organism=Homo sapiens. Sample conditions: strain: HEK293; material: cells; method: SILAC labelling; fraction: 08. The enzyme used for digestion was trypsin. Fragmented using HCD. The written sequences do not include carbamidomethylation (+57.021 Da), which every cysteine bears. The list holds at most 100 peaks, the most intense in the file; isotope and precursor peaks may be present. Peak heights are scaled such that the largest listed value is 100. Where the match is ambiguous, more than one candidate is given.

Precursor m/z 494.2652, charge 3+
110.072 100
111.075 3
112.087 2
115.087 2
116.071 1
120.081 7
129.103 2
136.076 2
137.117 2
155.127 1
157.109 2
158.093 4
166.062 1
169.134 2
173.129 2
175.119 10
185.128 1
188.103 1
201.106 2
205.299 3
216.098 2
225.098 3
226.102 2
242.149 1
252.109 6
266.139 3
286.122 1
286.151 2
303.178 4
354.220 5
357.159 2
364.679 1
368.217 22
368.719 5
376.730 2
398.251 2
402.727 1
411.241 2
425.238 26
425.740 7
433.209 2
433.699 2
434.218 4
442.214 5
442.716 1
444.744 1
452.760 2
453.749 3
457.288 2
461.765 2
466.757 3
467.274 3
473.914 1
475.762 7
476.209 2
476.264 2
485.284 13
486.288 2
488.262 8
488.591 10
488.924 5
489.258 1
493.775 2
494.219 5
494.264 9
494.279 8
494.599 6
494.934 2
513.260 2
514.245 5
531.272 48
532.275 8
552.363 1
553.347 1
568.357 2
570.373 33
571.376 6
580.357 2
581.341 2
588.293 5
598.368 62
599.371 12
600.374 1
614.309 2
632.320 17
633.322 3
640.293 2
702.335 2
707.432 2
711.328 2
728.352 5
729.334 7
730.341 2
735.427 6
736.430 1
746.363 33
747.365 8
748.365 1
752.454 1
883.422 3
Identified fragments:
mz,ion
175.12,y1
303.18,y3
434.22,y4
531.27,y5
266.14,y5++
632.32,y6
746.36,y7
883.42,y8
442.21,y8++
398.25,b4
485.28,b5
598.37,b6
735.43,b7
368.22,b7++
425.24,b8++
475.76,b9++
157.11,y1-H2O
158.09,y1-NH3
286.15,y3-NH3
514.25,y5-NH3
614.31,y6-H2O
728.35,y7-H2O
729.33,y7-NH3
364.68,y7-H2O++
433.21,y8-H2O++
433.70,y8-NH3++
120.08,b2-NH3++
467.27,b5-H2O
580.36,b6-H2O
581.34,b6-NH3
466.76,b9-H2O++
457.29,a5
570.37,a6
707.43,a7
488.26,p-H2O+++
488.59,p-NH3+++
494.26,p+++
188.10,int. NT-CO
216.10,int. NT
242.15,int. VAA
252.11,int. HN
286.12,int. PMG
357.16,int. PMGA
110.07,imm(H)
112.09,imm(R-NH3)
111.08,imm(H) isotope
368.72,b7++ isotope
425.74,b8++ isotope
442.72,y8++ isotope
476.26,b9++ isotope
486.29,b5 isotope
488.92,p-NH3+++ isotope
489.26,p-NH3+++ 2nd isotope
494.60,p+++ isotope
494.93,p+++ 2nd isotope
532.28,y5 isotope
571.38,a6 isotope
599.37,b6 isotope
600.37,b6 2nd isotope
633.32,y6 isotope
730.34,y7-NH3 isotope
736.43,b7 isotope
747.37,y7 isotope
748.37,y7 2nd isotope
Best candidate: RVAASLHNTPMGAR - 99%
Molecular formula: C61H105N23O18S; Calculated monoisotopic mass: 1479.7729 Da; Share of listed intensity explained: 88%; Backbone bonds with an ion: 9 of 13; Precursor neutral mass: 1479.774 Da; Stretches of unproven order: R1-A4, G12-A13